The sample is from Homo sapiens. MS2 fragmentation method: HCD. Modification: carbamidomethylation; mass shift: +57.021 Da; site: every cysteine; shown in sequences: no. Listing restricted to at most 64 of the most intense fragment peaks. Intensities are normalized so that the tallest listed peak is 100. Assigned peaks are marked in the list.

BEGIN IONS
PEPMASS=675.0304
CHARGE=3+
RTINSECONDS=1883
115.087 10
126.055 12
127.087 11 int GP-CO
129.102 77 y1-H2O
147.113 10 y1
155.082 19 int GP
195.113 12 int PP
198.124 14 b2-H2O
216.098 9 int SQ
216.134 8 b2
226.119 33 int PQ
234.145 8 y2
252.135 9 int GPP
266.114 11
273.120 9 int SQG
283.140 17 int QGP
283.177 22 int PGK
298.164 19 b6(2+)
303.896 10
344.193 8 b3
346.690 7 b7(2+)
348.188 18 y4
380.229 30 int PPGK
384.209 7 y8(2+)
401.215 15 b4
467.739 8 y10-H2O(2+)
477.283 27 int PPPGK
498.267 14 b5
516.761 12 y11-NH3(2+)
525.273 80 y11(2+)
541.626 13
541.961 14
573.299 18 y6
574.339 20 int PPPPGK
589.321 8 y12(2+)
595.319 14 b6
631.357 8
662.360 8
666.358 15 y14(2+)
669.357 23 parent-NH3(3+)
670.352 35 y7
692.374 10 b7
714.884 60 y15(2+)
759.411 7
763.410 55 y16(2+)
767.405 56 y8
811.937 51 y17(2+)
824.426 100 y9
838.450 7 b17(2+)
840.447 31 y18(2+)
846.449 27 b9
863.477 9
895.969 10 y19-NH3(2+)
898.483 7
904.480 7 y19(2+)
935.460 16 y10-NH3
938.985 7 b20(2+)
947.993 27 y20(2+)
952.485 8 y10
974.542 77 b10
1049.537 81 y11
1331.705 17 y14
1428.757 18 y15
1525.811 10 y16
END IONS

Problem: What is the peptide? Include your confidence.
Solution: {"KSQGPPPPGKPQGPPPQGGSK": 0.99}

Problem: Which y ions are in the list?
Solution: y1, y2, y4, y6, y7, y8, y9, y10, y11, y12, y14, y15, y16, y17, y18, y19 and y20.

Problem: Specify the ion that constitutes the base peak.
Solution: m/z 824.426: y9, the last 9 residues (GPPPQGGSK), charge 1+.

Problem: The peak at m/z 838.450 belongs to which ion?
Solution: The ion b17(2+) gives the peak at m/z 838.450; it corresponds to the first 17 residues (KSQGPPPPGKPQGPPPQ), charge 2+.